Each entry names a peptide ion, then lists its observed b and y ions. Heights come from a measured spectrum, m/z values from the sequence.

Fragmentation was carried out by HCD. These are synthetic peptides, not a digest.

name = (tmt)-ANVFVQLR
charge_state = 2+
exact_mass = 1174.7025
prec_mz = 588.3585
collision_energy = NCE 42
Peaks
	175.119;929 y1
	288.203;130 y2
	301.207;270 b1
	331.703;10 y5²⁺
	415.250;500 b2
	416.262;150 y3
	514.319;999 b3
	515.330;240 y4
	661.387;859 b4
	662.398;350 y5
	760.456;310 b5
	761.467;170 y6
	875.510;140 y7
	888.514;150 b6

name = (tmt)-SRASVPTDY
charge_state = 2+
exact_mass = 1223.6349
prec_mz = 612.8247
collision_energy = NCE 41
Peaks
	182.081;397 y1
	297.108;219 y2
	316.190;602 b4²⁺
	317.202;68 b1
	365.724;205 b5²⁺
	398.156;82 y3
	414.250;329 b6²⁺
	464.774;205 b7²⁺
	473.303;164 b2
	495.209;274 y4
	522.288;999 b8²⁺
	544.340;68 b3
	631.372;383 b4
	730.441;342 b5
	827.494;14 b6
	908.447;27 y8
	928.541;27 b7
	1043.568;68 b8

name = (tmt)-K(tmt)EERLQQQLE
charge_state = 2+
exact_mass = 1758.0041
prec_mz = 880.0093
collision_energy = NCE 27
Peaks
	389.203;30 y3
	517.262;20 y4
	587.428;70 b1
	621.882;60 b6²⁺
	645.320;20 y5
	685.911;150 b7²⁺
	716.471;210 b2
	749.941;509 b8²⁺
	806.483;999 b9²⁺
	845.513;100 b3
	914.505;130 y7
	1043.548;160 y8
	1172.591;40 y9
	1242.757;50 b6

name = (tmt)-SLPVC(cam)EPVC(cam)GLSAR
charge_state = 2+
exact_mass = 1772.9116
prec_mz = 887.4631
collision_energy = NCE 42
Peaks
	175.119;210 y1
	246.156;40 y2
	317.202;999 b1
	333.188;40 y3
	430.286;360 b2
	446.272;20 y4
	503.294;60 y5
	527.339;30 b3
	626.407;90 b4
	663.324;40 y6
	762.393;10 y7
	786.438;30 b5
	859.445;210 y8
	915.481;70 b6
	988.488;20 y9
	1148.519;30 y10
	1247.587;10 y11
	1344.640;50 y12

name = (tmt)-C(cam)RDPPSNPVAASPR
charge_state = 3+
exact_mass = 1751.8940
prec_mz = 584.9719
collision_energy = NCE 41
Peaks
	175.119;450 y1
	272.172;170 y2
	273.655;190 b2²⁺
	331.168;999 b3²⁺
	349.203;70 y7²⁺
	359.204;90 y3
	379.694;60 b4²⁺
	390.201;70 b1
	430.241;150 y4
	471.737;100 b6²⁺
	501.278;609 y5
	528.758;450 b7²⁺
	546.302;90 b2
	577.285;150 b8²⁺
	600.346;170 y6
	626.819;260 b9²⁺
	661.329;320 b3
	662.337;250 b10²⁺
	697.399;559 y7
	811.442;90 y8
	898.474;130 y9
	995.527;130 y10
	1056.509;210 b7
	1092.580;519 y11

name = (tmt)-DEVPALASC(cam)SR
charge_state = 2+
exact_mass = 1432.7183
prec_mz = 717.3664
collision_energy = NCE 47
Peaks
	175.119;340 y1
	262.151;130 y2
	345.197;869 b1
	422.182;50 y3
	474.240;999 b2
	509.214;50 y4
	573.308;460 b3
	580.251;50 y5
	670.361;100 b4
	693.335;30 y6
	741.398;300 b5
	764.372;30 y7
	854.482;40 b6
	861.425;130 y8
	925.519;10 b7
	960.493;40 y9
	1089.536;50 y10

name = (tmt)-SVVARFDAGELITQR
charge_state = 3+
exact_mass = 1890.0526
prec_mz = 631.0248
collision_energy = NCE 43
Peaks
	175.119;699 y1
	259.158;30 y4²⁺
	303.178;100 y2
	317.202;230 b1
	371.742;180 b5²⁺
	404.225;180 y3
	416.271;440 b2
	445.276;30 b6²⁺
	502.790;440 b7²⁺
	515.339;500 b3
	517.309;130 y4
	538.309;30 b8²⁺
	566.819;120 b9²⁺
	586.376;250 b4
	630.393;220 y5
	631.341;999 b10²⁺
	653.349;10 y11²⁺
	687.883;270 b11²⁺
	738.402;20 y13²⁺
	744.425;40 b12²⁺
	759.436;40 y6
	787.936;10 y14²⁺
	794.948;10 b13²⁺
	816.457;150 y7
	858.978;30 b14²⁺
	887.495;270 y8
	1002.521;60 y9
	1149.590;80 y10
	1261.674;50 b10

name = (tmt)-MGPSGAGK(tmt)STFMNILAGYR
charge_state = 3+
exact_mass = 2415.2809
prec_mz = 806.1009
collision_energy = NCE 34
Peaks
	361.211;500 b1
	862.947;500 b13²⁺
	919.489;500 b14²⁺
	1028.546;999 y18²⁺

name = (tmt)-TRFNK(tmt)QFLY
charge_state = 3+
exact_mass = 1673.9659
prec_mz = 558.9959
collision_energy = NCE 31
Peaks
	182.081;641 y1
	244.163;179 b2²⁺
	295.165;563 y2
	374.719;128 b4²⁺
	617.377;589 b6²⁺
	672.885;179 y8²⁺
	690.911;999 b7²⁺
	747.453;563 b8²⁺
	1041.593;128 y6
	1188.661;102 y7

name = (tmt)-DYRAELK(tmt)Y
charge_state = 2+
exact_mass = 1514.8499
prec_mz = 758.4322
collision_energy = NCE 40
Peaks
	182.081;30 y1
	345.197;420 b1
	432.724;20 b5²⁺
	504.806;260 y6²⁺
	508.260;60 b2
	539.339;120 y2
	586.337;999 y7²⁺
	652.423;110 y3
	664.362;70 b3
	667.895;50 b7²⁺
	735.399;20 b4
	781.466;40 y4
	852.503;150 y5
	864.441;60 b5
	977.525;30 b6
	1008.604;20 y6
	1171.667;60 y7

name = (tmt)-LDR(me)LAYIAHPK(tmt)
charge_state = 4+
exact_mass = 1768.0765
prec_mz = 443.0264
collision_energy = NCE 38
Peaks
	237.168;450 y2²⁺
	305.697;30 y3²⁺
	314.703;40 b3²⁺
	343.254;20 b1
	371.245;20 b4²⁺
	376.276;709 y1
	406.763;130 b5²⁺
	458.281;60 b2
	473.328;999 y2
	488.295;529 b6²⁺
	544.837;549 b7²⁺
	580.355;350 b8²⁺
	610.387;10 y3
	812.519;20 b5
	975.582;80 b6
	1088.667;30 b7
	1159.704;40 b8

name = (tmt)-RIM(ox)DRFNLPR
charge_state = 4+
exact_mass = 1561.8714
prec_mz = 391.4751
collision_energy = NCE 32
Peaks
	136.589;30 y2²⁺
	175.119;410 y1
	193.132;30 y3²⁺
	193.639;170 b1²⁺
	272.172;999 y2
	381.212;50 b4²⁺
	385.256;220 y3
	393.548;120 b7³⁺
	401.738;230 y6²⁺
	431.243;30 b8³⁺
	459.251;290 y7²⁺
	499.299;250 y4
	532.769;80 y8²⁺
	646.367;190 y5